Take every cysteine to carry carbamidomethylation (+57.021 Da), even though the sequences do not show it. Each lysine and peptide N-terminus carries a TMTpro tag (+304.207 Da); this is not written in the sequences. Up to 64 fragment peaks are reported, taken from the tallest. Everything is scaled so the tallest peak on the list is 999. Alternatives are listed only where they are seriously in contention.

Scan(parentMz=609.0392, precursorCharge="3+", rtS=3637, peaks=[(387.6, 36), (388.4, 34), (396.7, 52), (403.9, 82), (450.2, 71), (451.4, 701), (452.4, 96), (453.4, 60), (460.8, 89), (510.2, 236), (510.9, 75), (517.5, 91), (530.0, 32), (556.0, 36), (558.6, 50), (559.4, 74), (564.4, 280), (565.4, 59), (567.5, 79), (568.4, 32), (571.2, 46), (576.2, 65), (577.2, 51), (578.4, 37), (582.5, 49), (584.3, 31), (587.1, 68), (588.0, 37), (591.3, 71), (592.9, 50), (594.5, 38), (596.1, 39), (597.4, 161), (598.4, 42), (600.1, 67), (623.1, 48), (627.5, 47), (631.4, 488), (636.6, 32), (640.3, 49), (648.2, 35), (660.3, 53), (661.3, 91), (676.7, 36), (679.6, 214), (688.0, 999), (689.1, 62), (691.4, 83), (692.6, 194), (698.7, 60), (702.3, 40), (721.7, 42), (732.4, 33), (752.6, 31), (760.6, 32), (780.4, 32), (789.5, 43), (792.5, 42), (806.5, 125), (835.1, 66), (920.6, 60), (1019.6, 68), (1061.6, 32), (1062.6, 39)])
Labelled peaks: y1+ +K = 451.4 | y2+ +L = 564.4 | y3+ +Q = 692.6 | y4+ +N = 806.5 | y4++ = 403.9 | y6++ +QV = 517.5 | b4+ = 691.4 | b5+ +T = 792.5 | b6+ +Q = 920.6 | b6++ = 460.8 | b7+ +V = 1019.6 | b7++ = 510.2 | b9++ +NQ = 631.4 | b10++ +L = 688.0 | y4-NH3+ = 789.5 | y1+ M+1 = 452.4 | y2+ M+1 = 565.4
Rank 1: SSVLTQVNQLK (99%)
PTMs: only the fixed ones
Chemical formula: C68[13C]14H143N17[15N]4O24
Calculated monoisotopic mass: 1824.0966 Da
Precursor mass error: -0.5 ppm
Share of listed intensity explained: 59%
Bond coverage: 7 of 10
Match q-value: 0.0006
Organism: Homo sapiens
Measured neutral mass: 1824.096 Da
Order taken from the database: S1-L4

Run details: The sample under study is from Homo sapiens. Conditions of this sample: material: retina (macular punch inferior to fovea); mixed in multiplex: post-mortem interval 12 h and 18 h, 7 donors; fraction: high pH fraction 31% acetonitrile. The digestion used trypsin. For these measurements the instrument was Orbitrap Eclipse and fragmentation was done by CID. Fragment tolerance: 0.5 m/z.